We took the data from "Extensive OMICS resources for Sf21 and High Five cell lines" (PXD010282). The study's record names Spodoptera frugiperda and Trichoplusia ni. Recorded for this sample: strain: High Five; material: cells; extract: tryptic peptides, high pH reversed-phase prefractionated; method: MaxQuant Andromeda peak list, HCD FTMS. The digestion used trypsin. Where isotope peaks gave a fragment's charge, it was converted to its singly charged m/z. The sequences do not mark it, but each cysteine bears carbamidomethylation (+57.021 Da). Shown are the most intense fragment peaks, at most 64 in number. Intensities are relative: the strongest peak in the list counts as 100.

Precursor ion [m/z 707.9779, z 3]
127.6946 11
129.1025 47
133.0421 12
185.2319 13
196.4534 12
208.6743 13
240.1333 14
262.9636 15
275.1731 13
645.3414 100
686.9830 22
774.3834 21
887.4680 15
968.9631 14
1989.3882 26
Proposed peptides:
  ACM(ox)HDCTSQKLEPICAGK (tentative)
Assigned peaks: y1-H2O (129.10); immonium C(cam) (133.04); y3 (275.17); y6 (645.34); y7 (774.38); y8 (887.47)